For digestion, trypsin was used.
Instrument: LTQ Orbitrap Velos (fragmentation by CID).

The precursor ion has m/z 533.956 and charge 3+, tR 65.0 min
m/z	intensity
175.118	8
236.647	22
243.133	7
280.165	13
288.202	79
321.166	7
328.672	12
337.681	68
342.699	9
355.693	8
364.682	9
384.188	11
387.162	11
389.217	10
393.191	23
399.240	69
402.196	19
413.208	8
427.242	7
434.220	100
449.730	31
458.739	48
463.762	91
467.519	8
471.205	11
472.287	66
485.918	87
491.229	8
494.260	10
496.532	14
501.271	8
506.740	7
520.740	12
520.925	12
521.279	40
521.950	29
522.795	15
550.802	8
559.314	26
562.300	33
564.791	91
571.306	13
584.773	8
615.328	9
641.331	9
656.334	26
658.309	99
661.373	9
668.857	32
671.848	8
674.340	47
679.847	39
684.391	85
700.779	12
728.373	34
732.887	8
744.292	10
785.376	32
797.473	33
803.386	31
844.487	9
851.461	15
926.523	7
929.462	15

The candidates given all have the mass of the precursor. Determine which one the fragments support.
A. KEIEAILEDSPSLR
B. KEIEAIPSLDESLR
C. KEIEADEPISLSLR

(A)
Ion matches (b and y): 22 for A, 8 for B and 5 for C.

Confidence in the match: 0.99
Fragment annotation:
463.762 → b8++
564.791 → b10++
684.391 → b6
288.202 → y2
399.240 → b7++
337.681 → y6++
472.287 → y4
458.739 → y8++
674.340 → y6
521.279 → b9++
797.473 → b7
785.376 → y7-H2O
803.386 → y7
449.730 → y8-H2O++
656.334 → y6-H2O
559.314 → y5
393.191 → y7-H2O++
236.647 → y4++
402.196 → y7++
571.306 → b5
280.165 → y5++
328.672 → y6-H2O++
615.328 → y11++
342.699 → b6++
550.802 → y10++
175.118 → y1
243.133 → int EI
926.523 → b8